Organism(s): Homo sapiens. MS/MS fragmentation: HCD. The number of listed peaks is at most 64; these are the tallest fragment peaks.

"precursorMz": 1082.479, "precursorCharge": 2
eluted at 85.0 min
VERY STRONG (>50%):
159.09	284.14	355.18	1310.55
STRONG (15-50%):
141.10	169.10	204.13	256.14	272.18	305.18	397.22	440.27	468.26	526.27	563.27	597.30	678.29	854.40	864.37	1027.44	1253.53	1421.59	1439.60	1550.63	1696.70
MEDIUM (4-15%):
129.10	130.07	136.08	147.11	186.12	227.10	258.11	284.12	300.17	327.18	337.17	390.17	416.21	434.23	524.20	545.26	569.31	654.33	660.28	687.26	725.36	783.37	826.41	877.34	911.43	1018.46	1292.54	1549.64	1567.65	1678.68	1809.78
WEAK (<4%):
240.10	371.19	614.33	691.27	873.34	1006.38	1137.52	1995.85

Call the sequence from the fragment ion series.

In neutral form, the 2+ precursor at m/z 1082.479 has a mass of 2162.943 Da.

We read the y series from the C-terminus, starting from water plus a proton (19.018):
y1 147.11: +128.09 = K
y2 204.13: +57.02 = G
y3 305.18: +101.05 = T
y4 434.23: +129.05 = E
y5 563.27: +129.04 = E
y6 678.29: +115.02 = D
y7 864.37: +186.08 = W
y8 1027.44: +163.07 = Y
y10 1253.53: +226.09 = a gap that fits E + P (order open)
y11 1310.55: +57.02 = G
y12 1439.60: +129.05 = E
y13 1567.65: +128.05 = Q
y14 1696.70: +129.05 = E
y15 1809.78: +113.08 = L/I
y16 1995.85: +186.07 = W
From the last y ion to the whole peptide (MH+): 168.10 = a gap that fits A + P (order open)

The b ladder begins at 1.007 (a proton) and is read from the N-terminus:
b2 169.10: +168.09 = a gap that fits A + P (order open)
b3 355.18: +186.08 = W
b4 468.26: +113.08 = L/I
b5 597.30: +129.04 = E
b6 725.36: +128.06 = Q
b7 854.40: +129.04 = E
b8 911.43: +57.03 = G
b10 1137.52: +226.09 = a gap that fits E + P (order open)

These singly charged ions give only part of the sequence: <gap 168.09>WLEQEG<gap 226.09>YWDEETGK. Any L could be I.

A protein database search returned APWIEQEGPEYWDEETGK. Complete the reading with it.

The gap of 168.09 is AP, calculated 168.090.
The gap of 226.09 is PE, calculated 226.095.
Calculated mass 2162.943 Da; observed 2162.943 Da.

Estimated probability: 0.99
Ion assignments:
147.11 → y1
204.13 → y2
305.18 → y3
434.23 → y4
563.27 → y5
678.29 → y6
864.37 → y7
1027.44 → y8
1253.53 → y10
1310.55 → y11
1439.60 → y12
1567.65 → y13
1696.70 → y14
1809.78 → y15
1995.85 → y16
169.10 → b2
355.18 → b3
468.26 → b4
597.30 → b5
725.36 → b6
854.40 → b7
911.43 → b8
1137.52 → b10
129.10 → y1-H2O
186.12 → y2-H2O
416.21 → y4-H2O
545.26 → y5-H2O
660.28 → y6-H2O
1292.54 → y11-H2O
1421.59 → y12-H2O
1549.64 → y13-H2O
1550.63 → y13-NH3
1678.68 → y14-H2O
337.17 → b3-H2O
141.10 → a2
327.18 → a3
440.27 → a4
569.31 → a5
826.41 → a7
227.10 → int. PE
240.10 → int. EQ-H2O
256.14 → int. PW-CO
258.11 → int. EQ
272.18 → int. WI-CO
284.12 → int. EGP
284.14 → int. PW
300.17 → int. WI
371.19 → int. IEQ
390.17 → int. PEY
397.22 → int. PWI
526.27 → int. PWIE
654.33 → int. PWIEQ
691.27 → int. PEYWD
783.37 → int. PWIEQE
136.08 → immonium Y
159.09 → immonium W